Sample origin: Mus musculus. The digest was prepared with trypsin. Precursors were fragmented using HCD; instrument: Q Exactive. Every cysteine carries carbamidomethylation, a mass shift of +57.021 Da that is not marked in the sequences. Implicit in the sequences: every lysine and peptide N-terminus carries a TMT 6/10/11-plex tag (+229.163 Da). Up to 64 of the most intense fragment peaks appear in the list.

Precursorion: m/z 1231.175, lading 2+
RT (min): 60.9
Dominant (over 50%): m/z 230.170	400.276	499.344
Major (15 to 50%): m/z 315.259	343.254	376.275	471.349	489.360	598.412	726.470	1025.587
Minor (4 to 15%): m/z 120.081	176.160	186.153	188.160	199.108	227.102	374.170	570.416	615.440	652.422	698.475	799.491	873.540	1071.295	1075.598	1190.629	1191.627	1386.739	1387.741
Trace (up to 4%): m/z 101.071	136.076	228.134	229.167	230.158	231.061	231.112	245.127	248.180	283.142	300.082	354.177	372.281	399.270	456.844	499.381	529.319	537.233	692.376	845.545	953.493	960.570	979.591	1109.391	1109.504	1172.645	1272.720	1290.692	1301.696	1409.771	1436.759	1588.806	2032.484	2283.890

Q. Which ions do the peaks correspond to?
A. 376.275: y1 +K, 489.360: y2 +L, 652.422: y3 +Y, 799.491: y4 +F, 1025.587: y6 +PE, 1172.645: y7 +F, 1386.739: y9 +DV, 1588.806: y11 +SN(deam), 343.254: b1 +I, 400.276: b2 +G, 499.344: b3 +V, 598.412: b4 +V, 726.470: b5 +Q, 873.540: b6 +F, 960.570: b7 +S, 1075.598: b8 +N(deam), 1190.629: b9 +D, 1436.759: b11 +VF, 315.259: a1, 372.281: a2, 471.349: a3, 570.416: a4, 698.475: a5, 845.545: a6, 199.108: int. PE-28, 227.102: int. PE, 228.134: int. VQ, 231.061: int. N(deam)D, 245.127: int. FP, 374.170: int. FPE, 537.233: int. PEFY, 101.071: immonium Q, 120.081: immonium F, 136.076: immonium Y, 230.170: cleaved tag, 1191.627: b9 iso1, 1387.741: y9 iso1

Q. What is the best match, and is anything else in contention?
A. IGVVQFSN(deam)DVFPEFYLK
Est. probability: 0.99

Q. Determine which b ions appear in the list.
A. b1, b2, b3, b4, b5, b6, b7, b8, b9 and b11.

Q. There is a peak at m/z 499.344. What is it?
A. m/z: 499.344 | Ion: b3 | Description: the first 3 residues (IGV), charge 1+

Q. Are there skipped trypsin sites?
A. No, none.

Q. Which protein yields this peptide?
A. Collagen alpha-3(VI) chain (Col6a3, E9PWQ3), residues 1472 to 1488.